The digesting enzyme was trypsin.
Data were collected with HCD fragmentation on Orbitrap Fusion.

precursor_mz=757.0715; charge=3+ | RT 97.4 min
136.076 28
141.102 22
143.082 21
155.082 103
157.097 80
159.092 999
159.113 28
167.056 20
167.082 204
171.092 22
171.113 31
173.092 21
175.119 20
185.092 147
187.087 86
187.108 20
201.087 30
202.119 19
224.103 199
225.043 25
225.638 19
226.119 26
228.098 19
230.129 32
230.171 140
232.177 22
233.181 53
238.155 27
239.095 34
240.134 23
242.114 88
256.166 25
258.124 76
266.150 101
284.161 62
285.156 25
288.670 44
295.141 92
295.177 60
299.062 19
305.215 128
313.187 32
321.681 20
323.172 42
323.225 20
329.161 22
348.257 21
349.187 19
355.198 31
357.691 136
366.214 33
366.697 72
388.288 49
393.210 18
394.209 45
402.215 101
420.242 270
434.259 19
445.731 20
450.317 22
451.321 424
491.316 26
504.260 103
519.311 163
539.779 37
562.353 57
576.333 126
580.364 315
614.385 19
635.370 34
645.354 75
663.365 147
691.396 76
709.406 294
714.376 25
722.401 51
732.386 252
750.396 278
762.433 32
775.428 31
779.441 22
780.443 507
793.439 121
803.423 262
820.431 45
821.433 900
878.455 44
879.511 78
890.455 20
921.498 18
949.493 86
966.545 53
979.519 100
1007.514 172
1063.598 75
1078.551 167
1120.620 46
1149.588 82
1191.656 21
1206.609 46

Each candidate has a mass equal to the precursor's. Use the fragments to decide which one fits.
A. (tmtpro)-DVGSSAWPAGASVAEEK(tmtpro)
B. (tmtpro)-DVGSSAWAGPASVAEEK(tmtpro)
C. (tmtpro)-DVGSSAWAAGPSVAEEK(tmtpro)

C = (tmtpro)-DVGSSAWAAGPSVAEEK(tmtpro).

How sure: 99%
Fragment ions:
143.08  internal AA
155.08  internal GP
157.10  internal VG
159.09  imm W
159.11  internal SV-CO
167.08  internal PS-H2O
171.11  internal VA
173.09  internal AE-CO
185.09  internal PS
187.11  internal SV
201.09  internal AE
224.10  internal GPS-H2O
226.12  internal AGP
230.13  internal AW-CO
242.11  internal GPS
258.12  internal AW
266.15  internal PSV-H2O
284.16  internal PSV
305.22  whole tag
329.16  internal AWA
355.20  internal PSVA
420.24  b1
451.32  y1
491.32  a2
519.31  b2
562.35  y2-H2O
576.33  b3
580.36  y2
635.37  a4
645.35  b4-H2O
663.37  b4
691.40  y3-H2O
709.41  y3
722.40  a5
732.39  b5-H2O
750.40  b5
762.43  y4-H2O
780.44  y4
793.44  a6
803.42  b6-H2O
821.43  b6
879.51  y5
966.55  y6
979.52  a7
1007.51  b7
1063.60  y7
1078.55  b8
1120.62  y8
1149.59  b9
1191.66  y9
1206.61  b10